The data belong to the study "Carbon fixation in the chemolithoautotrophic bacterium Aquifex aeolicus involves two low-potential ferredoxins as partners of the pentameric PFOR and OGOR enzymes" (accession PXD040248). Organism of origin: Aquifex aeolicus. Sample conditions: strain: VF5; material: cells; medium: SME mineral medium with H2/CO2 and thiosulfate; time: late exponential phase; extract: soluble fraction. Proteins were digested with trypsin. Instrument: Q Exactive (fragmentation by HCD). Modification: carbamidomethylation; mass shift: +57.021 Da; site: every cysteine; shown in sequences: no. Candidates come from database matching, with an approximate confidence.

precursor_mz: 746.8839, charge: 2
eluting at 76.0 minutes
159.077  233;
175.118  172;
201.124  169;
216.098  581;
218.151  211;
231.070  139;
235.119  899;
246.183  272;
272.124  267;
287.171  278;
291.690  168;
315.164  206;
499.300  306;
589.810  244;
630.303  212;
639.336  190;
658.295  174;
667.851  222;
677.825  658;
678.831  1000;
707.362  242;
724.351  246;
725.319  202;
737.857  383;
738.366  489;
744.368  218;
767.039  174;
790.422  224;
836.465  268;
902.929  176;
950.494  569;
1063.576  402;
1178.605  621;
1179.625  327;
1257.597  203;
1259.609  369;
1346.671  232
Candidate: SAGVDIDKANEFVK 0.99
Mods: none; Elemental formula: C65H105N17O23; Calculated monoisotopic mass: 1491.7569 Da; Precursor mass error: -2.5 ppm; Intensity explained: 44%; Bonds covered: 9 of 13; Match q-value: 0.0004; Source protein: Phosphoribosylformylglycinamidine cyclo-ligase (purM, O66968); Position in protein: 6-19; Taxon: Aquifex aeolicus; Neutral mass: 1491.753 Da; Order not shown by the fragments: S1-A2, A9-F12
Annotated peaks:
y10	1178.61
b3	216.10
y8	950.49
prec-NH3++	738.37
y9	1063.58
a4	287.17
y2	246.18
int GVD	272.12
y10++	589.81
y6	707.36
b2	159.08
b13	1346.67
y12++	667.85
b4	315.16
y11++	639.34
b7	658.30